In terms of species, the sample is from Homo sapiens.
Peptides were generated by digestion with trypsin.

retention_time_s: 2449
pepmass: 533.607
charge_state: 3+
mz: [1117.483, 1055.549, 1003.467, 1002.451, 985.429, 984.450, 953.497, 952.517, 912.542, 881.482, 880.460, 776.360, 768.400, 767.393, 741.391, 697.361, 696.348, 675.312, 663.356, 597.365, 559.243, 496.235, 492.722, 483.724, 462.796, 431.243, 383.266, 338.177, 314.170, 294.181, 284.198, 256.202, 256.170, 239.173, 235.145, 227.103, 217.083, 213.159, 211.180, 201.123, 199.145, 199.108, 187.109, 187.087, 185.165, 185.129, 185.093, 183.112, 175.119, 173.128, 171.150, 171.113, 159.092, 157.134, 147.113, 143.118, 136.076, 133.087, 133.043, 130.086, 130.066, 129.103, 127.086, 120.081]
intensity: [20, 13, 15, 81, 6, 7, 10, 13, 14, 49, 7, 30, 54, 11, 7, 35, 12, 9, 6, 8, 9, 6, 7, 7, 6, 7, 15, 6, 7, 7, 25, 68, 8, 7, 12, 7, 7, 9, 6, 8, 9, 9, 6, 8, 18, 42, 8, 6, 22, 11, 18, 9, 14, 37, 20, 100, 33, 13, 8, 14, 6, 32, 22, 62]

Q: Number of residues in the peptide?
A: Number of residues: 13.

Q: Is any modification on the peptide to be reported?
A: Yes, namely carbamidomethylation on the N-terminus.

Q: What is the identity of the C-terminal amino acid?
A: Lysine [K].

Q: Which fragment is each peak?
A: y1 +K (147.113), y2 +F (294.181), y3 +H (431.243), y5 +DE (675.312), y6 +T (776.360), y8 +PE (1002.451), y9 +D (1117.483), y9(2+) (559.243), b1 +[Carbamidomethyl]-L (171.113), b2 +L (284.198), b3 +V (383.266), b5 +VD (597.365), y1-18 (129.103), y1-17 (130.086), y8-18 (984.450), y8-17 (985.429), y8-18(2+) (492.722), a1 (143.118), a2 (256.202), int VV-28 (171.150), int LV-28 (185.165), int PE-28 (199.108), int VV (199.145), int LV (213.159), int TD (217.083), int PE (227.103), int VVD (314.170), F immonium (120.081)

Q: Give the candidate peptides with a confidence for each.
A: [Carbamidomethyl]-LLVVDPETDEHFK (confidence 85%)